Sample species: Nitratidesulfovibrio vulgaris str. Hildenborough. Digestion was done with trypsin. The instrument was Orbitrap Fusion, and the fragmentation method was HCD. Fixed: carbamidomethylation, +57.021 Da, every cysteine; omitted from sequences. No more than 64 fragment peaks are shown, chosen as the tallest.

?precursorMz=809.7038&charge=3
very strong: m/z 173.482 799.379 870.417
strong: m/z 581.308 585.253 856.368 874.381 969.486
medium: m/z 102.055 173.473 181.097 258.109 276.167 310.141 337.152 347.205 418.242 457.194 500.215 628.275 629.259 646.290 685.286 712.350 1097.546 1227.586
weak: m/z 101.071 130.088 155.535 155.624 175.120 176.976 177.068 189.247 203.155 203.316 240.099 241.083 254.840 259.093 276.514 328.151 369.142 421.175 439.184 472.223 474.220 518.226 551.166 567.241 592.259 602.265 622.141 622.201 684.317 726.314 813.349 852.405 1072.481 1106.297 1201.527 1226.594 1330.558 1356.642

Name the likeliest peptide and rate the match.
QPQYEPMPTEEQVASMYAATR (secure)

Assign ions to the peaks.
870.417 -> y8+, 799.379 -> y7+, 874.381 -> b7+, 969.486 -> y9+, 856.368 -> b7-H2O+, 581.308 -> y5+, 585.253 -> int. PTEEQ, 712.350 -> y6+, 337.152 -> b3-NH3+, 457.194 -> int. PTEE, 646.290 -> b5+, 629.259 -> b5-NH3+, 500.215 -> b4-NH3+, 418.242 -> y4+, 310.141 -> int. PTE-H2O, 347.205 -> y3+, 276.167 -> y2+, 628.275 -> b5-H2O+, 102.055 -> imm(E), 685.286 -> int. PMPTEE, 258.109 -> int. EQ, 1097.546 -> y10+, 328.151 -> int. PTE, 1226.594 -> y11+, 518.226 -> int. PQYE, 175.120 -> y1+, 259.093 -> int. EE, 421.175 -> int. QYE, 241.083 -> int. EE-H2O, 240.099 -> int. EQ-H2O, 852.405 -> y8-H2O+, 1201.527 -> b10+, 1330.558 -> b11+, 1072.481 -> b9+, 726.314 -> b6-NH3+, 101.071 -> a1+

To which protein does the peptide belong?
ATP synthase subunit alpha (atpA, Q72E02), residues 422 to 442.

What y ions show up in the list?
y1, y2, y3, y4, y5, y6, y7, y8, y9, y10 and y11.

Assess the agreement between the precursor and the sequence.
+0.5 ppm, based on a calculated m/z of 809.7034.